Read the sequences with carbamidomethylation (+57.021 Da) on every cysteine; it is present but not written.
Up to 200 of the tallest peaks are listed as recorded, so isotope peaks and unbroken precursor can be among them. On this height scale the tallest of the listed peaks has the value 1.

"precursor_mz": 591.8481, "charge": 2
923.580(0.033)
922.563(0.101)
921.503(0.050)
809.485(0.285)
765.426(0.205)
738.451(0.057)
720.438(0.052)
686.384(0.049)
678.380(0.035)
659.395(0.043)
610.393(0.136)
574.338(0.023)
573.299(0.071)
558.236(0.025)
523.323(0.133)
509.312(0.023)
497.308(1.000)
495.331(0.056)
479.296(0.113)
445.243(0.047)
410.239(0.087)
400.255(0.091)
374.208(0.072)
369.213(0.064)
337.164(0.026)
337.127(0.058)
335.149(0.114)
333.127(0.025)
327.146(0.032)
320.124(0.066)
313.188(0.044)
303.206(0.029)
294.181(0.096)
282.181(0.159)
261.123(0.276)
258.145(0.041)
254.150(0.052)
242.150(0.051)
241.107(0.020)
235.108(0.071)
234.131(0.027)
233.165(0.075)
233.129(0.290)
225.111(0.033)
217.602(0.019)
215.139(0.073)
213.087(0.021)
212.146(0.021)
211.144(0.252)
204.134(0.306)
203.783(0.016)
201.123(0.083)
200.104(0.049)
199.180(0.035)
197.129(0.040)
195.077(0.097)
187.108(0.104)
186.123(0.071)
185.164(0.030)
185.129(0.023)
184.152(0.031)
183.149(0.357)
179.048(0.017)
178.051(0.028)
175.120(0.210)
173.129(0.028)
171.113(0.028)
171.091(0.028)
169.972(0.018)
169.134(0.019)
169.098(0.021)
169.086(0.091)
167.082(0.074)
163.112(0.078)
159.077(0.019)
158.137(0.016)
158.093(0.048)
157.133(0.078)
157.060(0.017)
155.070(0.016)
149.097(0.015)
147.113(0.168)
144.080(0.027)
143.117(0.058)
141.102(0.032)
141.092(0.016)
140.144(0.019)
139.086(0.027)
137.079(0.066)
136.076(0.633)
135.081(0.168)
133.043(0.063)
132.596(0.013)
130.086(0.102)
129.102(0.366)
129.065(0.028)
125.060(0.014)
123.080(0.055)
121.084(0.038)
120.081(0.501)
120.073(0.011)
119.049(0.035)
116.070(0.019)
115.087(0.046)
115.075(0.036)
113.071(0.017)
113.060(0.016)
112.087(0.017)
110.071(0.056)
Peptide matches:
#1 YPLAQLPPVGK | very high, 99%
Modified residues: none; Theoretical neutral mass: 1181.6808 Da; Precursor error: +0.7 ppm; Cleavages seen: 9 of 10; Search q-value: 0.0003; Residues the ladder does not order: Y1-P2
Annotated peaks: y1 = 147.11 | y2 = 204.13 | y3 = 303.21 | y4 = 400.26 | y5 = 497.31 | y6 = 610.39 | y7 = 738.45 | y8 = 809.49 | y9 = 922.56 | b2 = 261.12 | b3 = 374.21 | b4 = 445.24 | b5 = 573.30 | b6 = 686.38 | y1-18 = 129.10 | y1-17 = 130.09 | y2-18 = 186.12 | y2-17 = 187.11 | b7-18 = 765.43 | a2 = 233.13 | LA-28 internal = 157.13 | PV-28 internal = 169.13 | PL-28 internal = 183.15 | LA internal = 185.13 | PV internal = 197.13 | AQ internal = 200.10 | PL internal = 211.14 | QL internal = 242.15 | PVG internal = 254.15 | PLA internal = 282.18 | PPV internal = 294.18 | LAQ internal = 313.19 | PLAQ internal = 410.24 | PLAQL internal = 523.32 | imm Y = 136.08 | imm Y isotope = 137.08 | LA-28 internal isotope = 158.14 | PL-28 internal isotope = 184.15 | PL internal isotope = 212.15 | a2 isotope = 234.13

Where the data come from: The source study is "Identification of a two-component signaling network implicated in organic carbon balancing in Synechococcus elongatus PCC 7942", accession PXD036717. Species sampled: Synechococcus elongatus PCC 7942 = FACHB-805. Sample conditions: strain: PCC 7942; material: cells; genotype: sucrose export strain (CscB-SPS); extract: streptavidin-enriched biotinylated proteins; comparison: RpaA-APEX2 bait versus parent strain without fusion. The peptides result from digestion with trypsin. Source instrument: Q Exactive. Fragment m/z values are singly charged equivalents where a charge could be assigned, and as recorded otherwise.